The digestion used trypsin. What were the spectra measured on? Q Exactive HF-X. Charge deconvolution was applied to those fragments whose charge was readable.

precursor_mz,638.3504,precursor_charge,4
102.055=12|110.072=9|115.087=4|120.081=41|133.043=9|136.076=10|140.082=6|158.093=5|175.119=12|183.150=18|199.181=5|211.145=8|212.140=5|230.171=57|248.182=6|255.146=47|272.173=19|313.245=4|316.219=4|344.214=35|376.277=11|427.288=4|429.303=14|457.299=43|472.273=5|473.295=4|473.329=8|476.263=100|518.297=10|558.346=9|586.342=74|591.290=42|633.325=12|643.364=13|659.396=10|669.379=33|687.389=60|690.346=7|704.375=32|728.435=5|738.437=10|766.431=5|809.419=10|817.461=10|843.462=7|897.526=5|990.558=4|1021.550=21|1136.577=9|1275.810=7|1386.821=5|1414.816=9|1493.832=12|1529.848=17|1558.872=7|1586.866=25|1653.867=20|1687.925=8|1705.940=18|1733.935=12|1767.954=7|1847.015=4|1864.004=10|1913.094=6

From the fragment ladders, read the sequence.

With m/z 638.3504 and charge 4+, the precursor has a neutral mass of 2549.372 Da.

Series: y; read from: C-terminus; start: water plus a proton (19.018):
y1 175.119: +156.101 = R
y2 272.173: +97.054 = P
y4 476.263: +204.090 = perhaps F + G (order unknown)
y5 591.290: +115.027 = D
y6 704.375: +113.085 = L/I
y7 817.461: +113.086 = L/I
y9 1021.550: +204.089 = perhaps F + G (order unknown)
y10 1136.577: +115.027 = tentatively D
y11 1493.832: +357.255 = K(+229.16)
y12 1653.867: +160.035 = C(+57.02)
y14 1864.004: +210.137 = perhaps L/I + P (order unknown)
Subtract the last y ion from the whole peptide (MH+): 686.38 = an unresolved gap

b series, N-terminal residue first, counted from a proton (1.007):
b1 344.214: +343.207 = N with the terminal +229.16
b2 457.299: +113.085 = L/I
b3 586.342: +129.043 = E
b4 687.389: +101.047 = T
b6 897.526: +210.137 = perhaps L/I + P (order unknown)
b8 1414.816: +517.290 = perhaps C(+57.02) + K(+229.16) (order unknown)
b9 1529.848: +115.032 = tentatively D
b10 1586.866: +57.018 = G
b11 1733.935: +147.069 = F
b12 1847.015: +113.080 = L/I

That gives [TMT6plex]-NLET[210.137]C[Carbamidomethyl]K[TMT6plex][115.032]GFLLD[204.090]PR; these steps do not settle the rest. L is written for L/I.

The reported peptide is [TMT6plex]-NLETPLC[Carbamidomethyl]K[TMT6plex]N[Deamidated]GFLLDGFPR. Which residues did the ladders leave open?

Gap 210.137 -> PL (210.137)
Gap 115.032 -> N[Deamidated] (115.027)
Gap 204.090 -> GF (204.090)
Whole peptide: calculated 2549.372 Da, measured 2549.372.

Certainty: firm
Assigned peaks:
  102.055 imm E
  120.081 imm F
  133.043 imm C(cam)
  158.093 y1-NH3
  175.119 y1
  183.150 internal-PL-CO
  211.145 internal-PL
  230.171 intact tag
  255.146 y2-NH3
  272.173 y2
  316.219 a1
  344.214 b1
  429.303 a2
  457.299 b2
  473.295 internal-K[TMT6plex]N[Deamidated]
  476.263 y4
  518.297 internal-C[Carbamidomethyl]K[TMT6plex]
  558.346 a3
  586.342 b3
  591.290 y5
  633.325 internal-C[Carbamidomethyl]K[TMT6plex]N[Deamidated]
  659.396 a4
  669.379 b4-H2O
  687.389 b4
  690.346 internal-C[Carbamidomethyl]K[TMT6plex]N[Deamidated]G
  704.375 y6
  728.435 internal-PLC[Carbamidomethyl]K[TMT6plex]
  766.431 b5-H2O
  817.461 y7
  843.462 internal-PLC[Carbamidomethyl]K[TMT6plex]N[Deamidated]
  897.526 b6
  1021.550 y9
  1136.577 y10
  1386.821 a8
  1414.816 b8
  1493.832 y11
  1529.848 b9
  1558.872 a10
  1586.866 b10
  1653.867 y12
  1705.940 a11
  1733.935 b11
  1847.015 b12
  1864.004 y14